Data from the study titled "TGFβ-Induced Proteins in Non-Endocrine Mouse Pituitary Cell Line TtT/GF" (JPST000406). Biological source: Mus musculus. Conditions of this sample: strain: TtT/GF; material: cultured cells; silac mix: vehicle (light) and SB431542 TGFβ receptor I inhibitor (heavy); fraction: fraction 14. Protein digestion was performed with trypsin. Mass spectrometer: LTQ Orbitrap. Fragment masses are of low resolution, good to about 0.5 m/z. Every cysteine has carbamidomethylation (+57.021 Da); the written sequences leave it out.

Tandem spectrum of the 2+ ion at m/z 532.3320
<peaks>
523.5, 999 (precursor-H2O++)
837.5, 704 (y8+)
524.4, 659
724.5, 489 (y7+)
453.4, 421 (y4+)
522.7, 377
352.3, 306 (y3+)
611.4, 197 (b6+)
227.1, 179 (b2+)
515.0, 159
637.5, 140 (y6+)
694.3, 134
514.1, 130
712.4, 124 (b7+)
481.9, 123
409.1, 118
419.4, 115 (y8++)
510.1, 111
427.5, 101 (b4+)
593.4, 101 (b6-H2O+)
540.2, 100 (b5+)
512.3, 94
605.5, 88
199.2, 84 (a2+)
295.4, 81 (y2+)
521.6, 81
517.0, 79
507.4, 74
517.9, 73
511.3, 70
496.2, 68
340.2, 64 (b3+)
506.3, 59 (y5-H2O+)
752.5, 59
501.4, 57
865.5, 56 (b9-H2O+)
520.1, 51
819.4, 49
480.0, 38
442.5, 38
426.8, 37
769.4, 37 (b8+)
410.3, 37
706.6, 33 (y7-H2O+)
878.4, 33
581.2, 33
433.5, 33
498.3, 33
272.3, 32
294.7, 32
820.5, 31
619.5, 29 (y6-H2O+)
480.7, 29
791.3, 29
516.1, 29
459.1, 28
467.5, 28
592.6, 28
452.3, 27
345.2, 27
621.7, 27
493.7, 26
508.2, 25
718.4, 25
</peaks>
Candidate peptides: {"ILISLATGNR[+6.0201]": "firm, 99%"}
Matched intensity: 57%
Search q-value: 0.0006
Precursor neutral mass: 1062.649 Da
Residues the ladder does not order: N9-R10